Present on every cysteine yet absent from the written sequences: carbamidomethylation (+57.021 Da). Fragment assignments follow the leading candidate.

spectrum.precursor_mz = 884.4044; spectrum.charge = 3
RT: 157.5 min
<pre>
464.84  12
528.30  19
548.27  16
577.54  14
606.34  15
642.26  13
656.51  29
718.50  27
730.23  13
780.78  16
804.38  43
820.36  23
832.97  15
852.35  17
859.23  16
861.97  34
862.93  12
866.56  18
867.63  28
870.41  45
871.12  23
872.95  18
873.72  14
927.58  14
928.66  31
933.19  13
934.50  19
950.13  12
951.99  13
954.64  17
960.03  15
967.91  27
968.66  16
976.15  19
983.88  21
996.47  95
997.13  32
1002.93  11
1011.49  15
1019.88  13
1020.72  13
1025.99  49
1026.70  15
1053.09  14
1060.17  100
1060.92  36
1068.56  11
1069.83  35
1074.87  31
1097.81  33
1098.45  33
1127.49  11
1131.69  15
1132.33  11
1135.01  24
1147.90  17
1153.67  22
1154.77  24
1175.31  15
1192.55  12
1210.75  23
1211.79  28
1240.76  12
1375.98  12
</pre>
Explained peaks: 548.27 [b4], 577.54 [y9^2+], 718.50 [b6], 927.58 [y7], 934.50 [b8-H2O], 967.91 [y16^2+], 976.15 [b17^2+], 996.47 [y17^2+], 1153.67 [y9], 1210.75 [y10]
Call: (carb)-EMEDLGFSDFNLGPEPEFFLFK
Confidence: 40%
Alternative assignments: none close
Neutral mass: 2650.191 Da

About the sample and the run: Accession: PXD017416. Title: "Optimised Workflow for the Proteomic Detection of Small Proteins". Sampled organism(s): Bacillus subtilis subsp. subtilis str. 168. Conditions of this sample: strain: 168 trp+; material: cells; extract: Lys-C digest; method: LTQ Orbitrap Elite, CID. Which fragmentation method? CID. Fragment tolerance: 0.5 m/z.